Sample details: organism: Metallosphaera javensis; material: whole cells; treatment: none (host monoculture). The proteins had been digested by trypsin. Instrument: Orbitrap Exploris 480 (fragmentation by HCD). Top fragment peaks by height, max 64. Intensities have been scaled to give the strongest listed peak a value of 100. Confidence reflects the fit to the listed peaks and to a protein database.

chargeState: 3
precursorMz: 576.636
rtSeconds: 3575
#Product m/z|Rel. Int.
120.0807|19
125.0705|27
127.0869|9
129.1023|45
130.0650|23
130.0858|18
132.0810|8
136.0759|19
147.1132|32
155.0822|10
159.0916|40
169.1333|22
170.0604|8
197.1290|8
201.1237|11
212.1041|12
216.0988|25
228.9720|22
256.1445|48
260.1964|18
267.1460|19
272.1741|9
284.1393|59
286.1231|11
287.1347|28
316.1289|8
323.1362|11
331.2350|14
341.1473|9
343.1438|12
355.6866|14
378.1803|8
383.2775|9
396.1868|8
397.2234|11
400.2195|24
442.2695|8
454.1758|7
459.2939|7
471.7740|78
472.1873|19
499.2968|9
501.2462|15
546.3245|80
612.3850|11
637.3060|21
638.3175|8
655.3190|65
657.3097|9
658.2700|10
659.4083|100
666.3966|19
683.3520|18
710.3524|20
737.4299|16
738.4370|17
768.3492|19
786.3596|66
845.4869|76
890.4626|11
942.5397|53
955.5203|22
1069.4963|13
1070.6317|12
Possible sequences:
- KWEGPGMPWLSQALK	0.99
Modified residues: none
Formula: C81H122N20O20S
Share of listed intensity explained: 72%
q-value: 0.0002
Fragment annotation: 127.0869 (GP-CO internal) | 129.1023 (y1-H2O) | 130.0858 (y1-NH3) | 147.1132 (y1) | 155.0822 (GP internal) | 159.0916 (immonium W) | 201.1237 (LS internal) | 212.1041 (GPG internal) | 216.0988 (SQ internal) | 256.1445 (PW-CO internal) | 260.1964 (y2) | 284.1393 (PW internal) | 286.1231 (PGM internal) | 287.1347 (SQA internal) | 316.1289 (WE internal) | 331.2350 (y3) | 341.1473 (EGPG internal) | 343.1438 (GPGM internal) | 397.2234 (PWL internal) | 400.2195 (LSQA internal) | 442.2695 (y4-NH3) | 459.2939 (y4) | 471.7740 (y8^2) | 501.2462 (b4) | 546.3245 (y5) | 637.3060 (b6-H2O) | 655.3190 (b6) | 659.4083 (y6) | 683.3520 (PWLSQA internal) | 768.3492 (b7-H2O) | 786.3596 (b7) | 845.4869 (y7) | 942.5397 (y8) | 1069.4963 (b9)